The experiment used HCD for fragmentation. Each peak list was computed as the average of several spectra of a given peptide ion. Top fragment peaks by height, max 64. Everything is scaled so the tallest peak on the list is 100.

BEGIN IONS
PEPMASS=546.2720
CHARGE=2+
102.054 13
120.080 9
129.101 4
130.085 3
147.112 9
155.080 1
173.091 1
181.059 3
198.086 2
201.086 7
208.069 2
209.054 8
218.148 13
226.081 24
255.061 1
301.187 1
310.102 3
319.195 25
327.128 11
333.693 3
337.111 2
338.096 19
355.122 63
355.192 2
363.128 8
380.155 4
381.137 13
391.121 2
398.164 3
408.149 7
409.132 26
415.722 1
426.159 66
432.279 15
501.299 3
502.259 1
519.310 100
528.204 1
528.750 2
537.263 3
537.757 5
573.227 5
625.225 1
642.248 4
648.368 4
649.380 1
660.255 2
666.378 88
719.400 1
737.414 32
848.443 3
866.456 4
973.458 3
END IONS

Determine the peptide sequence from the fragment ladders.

The precursor has m/z 546.2720 and charge 2+, which gives a neutral mass of 1090.529 Da.

y ions, from the C-terminus, starting at water plus a proton (19.018):
y1 147.112: +128.094 = K
y2 218.148: +71.036 = A
y3 319.195: +101.047 = T
y4 432.279: +113.084 = L/I
y5 519.310: +87.031 = S
y6 666.378: +147.068 = F
y7 737.414: +71.036 = A
y8 866.456: +129.042 = E
Gap from the last y ion to MH+: 225.08 = an unread stretch

b ions read from the N-terminal end; the starting point is a proton (1.007):
b? 226.081: +225.074 = an unread stretch
b? 355.122: +129.041 = E
b? 426.159: +71.037 = A
b? 573.227: +147.068 = F
b? 660.255: +87.028 = S

Combined: {225.074}EAFSLTAK. These steps give only the mass of each gap. Each L may be isoleucine.

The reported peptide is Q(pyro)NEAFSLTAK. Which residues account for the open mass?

Gap 225.074 -> Q(pyro)N (225.075)
Peptide mass: 1090.529 Da (calculated).

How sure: almost certain, 99%
Fragment ions:
102.054: imm. E
120.080: imm. F
129.101: y1-H2O
130.085: y1-NH3
147.112: y1
155.080: int. TA-H2O
173.091: int. TA
198.086: a2
201.086: int. EA
208.069: b2-H2O
209.054: b2-NH3
218.148: y2
226.081: b2
301.187: y3-H2O
319.195: y3
327.128: a3
333.693: y6^2
337.111: b3-H2O
338.096: b3-NH3
355.122: b3
398.164: a4
408.149: b4-H2O
409.132: b4-NH3
426.159: b4
432.279: y4
501.299: y5-H2O
519.310: y5
537.263: precursor-H2O^2
537.757: precursor-NH3^2
573.227: b5
642.248: b6-H2O
648.368: y6-H2O
649.380: y6-H2O isotope
660.255: b6
666.378: y6
719.400: y7-H2O
737.414: y7
848.443: y8-H2O
866.456: y8